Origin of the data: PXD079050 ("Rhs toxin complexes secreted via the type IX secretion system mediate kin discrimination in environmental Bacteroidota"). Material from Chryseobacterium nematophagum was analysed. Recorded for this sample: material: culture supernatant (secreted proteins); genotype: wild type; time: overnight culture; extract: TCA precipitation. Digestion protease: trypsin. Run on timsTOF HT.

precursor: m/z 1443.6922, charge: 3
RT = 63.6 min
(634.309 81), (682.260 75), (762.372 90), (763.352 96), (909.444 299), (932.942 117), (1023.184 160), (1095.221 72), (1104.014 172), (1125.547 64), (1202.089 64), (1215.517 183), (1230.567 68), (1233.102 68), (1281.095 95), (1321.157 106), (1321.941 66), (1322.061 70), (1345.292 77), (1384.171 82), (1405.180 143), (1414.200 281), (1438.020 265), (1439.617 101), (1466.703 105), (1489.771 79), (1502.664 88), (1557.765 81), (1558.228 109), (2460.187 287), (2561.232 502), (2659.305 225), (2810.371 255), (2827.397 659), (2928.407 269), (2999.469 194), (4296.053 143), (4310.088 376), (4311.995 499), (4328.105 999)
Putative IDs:
#1 M[Oxidation]DFSNASLGYLN[Deamidated]ATPAVTGPVDLNFTNTNYTIFQGTNNTK, probability 20%
#2 M[Oxidation]DFSNASLGYLNATPAVTGPVDLNFTNTNYTIFQGTNNTK as its M+1 isotope, probability 20%
#3 M[Oxidation]DFSNASLGYLNATPAVTGPVDLNFTNTN[Deamidated]YTIFQGTNNTK, probability 10%
#4 M[Oxidation]DFSNASLGYLNATPAVTGPVDLNFTN[Deamidated]TNYTIFQGTNNTK, probability 10%
#5 something else, probability 40%
Observed mass: 4328.055 Da
Marked peaks for the first candidate: {"y6": 634.309, "b6": 682.260, "y7": 762.372, "y8": 909.444, "b11": 1215.517, "y24-H2O++": 1321.157, "y26-H2O++": 1405.180, "y26++": 1414.200, "parent-NH3+++": 1438.020, "b14": 1502.664, "y29++": 1557.765, "y24": 2659.305, "y26-NH3": 2810.371, "y26": 2827.397, "y27": 2928.407, "y28": 2999.469}